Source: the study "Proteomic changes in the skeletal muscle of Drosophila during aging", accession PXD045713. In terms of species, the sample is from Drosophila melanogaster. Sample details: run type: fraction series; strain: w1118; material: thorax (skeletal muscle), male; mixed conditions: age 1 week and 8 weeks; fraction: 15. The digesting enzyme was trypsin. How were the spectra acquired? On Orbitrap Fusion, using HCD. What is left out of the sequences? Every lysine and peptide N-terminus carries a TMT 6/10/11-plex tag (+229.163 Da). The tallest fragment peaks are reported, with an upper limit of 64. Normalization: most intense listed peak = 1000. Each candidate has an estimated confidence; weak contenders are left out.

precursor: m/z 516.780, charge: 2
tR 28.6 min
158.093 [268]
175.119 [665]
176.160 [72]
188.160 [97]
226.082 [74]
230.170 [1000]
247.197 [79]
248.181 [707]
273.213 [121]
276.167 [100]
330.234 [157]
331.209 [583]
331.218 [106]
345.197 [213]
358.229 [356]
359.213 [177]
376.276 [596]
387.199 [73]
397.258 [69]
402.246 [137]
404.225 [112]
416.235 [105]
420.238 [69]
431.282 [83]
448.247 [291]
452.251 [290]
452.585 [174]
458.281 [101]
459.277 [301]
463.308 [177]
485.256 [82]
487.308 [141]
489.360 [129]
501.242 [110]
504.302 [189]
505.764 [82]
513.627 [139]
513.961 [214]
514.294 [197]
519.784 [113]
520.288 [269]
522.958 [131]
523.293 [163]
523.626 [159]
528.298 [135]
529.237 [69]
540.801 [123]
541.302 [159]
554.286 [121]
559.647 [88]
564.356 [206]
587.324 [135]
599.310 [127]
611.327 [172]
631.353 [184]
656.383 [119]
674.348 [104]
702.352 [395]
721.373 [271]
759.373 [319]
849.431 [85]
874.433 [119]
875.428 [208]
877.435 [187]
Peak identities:
y1+ +R 175.119
y3+ +GV 331.209
y6+ +VED 674.348
b1+ +E 359.213
b2+ +V 458.281
b3+ +E 587.324
b4+ +D 702.352
b5+ +G 759.373
y1-NH3+ 158.093
a1+ 331.218
whole tag 230.170
Proposed peptide: EVEDGVR (0.95)
Modifications: only the fixed ones; Cleavages seen: 6 of 6; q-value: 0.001; From protein: LD46723p (Lmpt, Q9VVB5); Location: 33-39; Protein's organism: Drosophila melanogaster; Precursor neutral mass: 1031.545 Da